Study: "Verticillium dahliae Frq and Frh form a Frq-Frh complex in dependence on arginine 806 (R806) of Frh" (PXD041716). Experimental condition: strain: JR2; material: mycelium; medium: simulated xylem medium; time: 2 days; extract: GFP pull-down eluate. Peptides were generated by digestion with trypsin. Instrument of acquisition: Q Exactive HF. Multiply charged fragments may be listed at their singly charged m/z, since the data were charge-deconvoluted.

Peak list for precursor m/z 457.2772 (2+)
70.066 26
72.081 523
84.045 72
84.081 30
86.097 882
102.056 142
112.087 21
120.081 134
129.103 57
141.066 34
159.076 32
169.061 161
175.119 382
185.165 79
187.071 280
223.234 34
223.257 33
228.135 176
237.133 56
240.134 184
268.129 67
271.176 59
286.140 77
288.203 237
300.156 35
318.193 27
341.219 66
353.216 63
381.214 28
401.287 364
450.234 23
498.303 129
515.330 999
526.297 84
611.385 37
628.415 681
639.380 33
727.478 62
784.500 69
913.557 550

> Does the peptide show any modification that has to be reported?
No.

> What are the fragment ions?
515.330: y(4), 86.097: imm. L/I, 628.415: y(5), 72.081: imm. V, 175.119: y(1), 401.287: y(3), 187.071: b(2), 288.203: y(2), 228.135: internal LN, 169.061: b(2)-H2O, 102.056: a(1), 498.303: y(4)-NH3, 286.140: b(3), 84.045: imm. E-H2O, 784.500: y(7), 268.129: b(3)-H2O, 341.219: internal LNL, 727.478: y(6), 271.176: y(2)-NH3, 611.385: y(5)-NH3, 159.076: a(2), 381.214: b(4)-H2O, 112.087: imm. R-NH3

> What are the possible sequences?
1) EGVLNLLR, 99%

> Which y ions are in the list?
y1, y2, y3, y4, y5, y6 and y7.

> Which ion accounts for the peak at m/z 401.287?
For m/z 401.287, the assignment is y(3): the last 3 residues (LLR), charge 1+.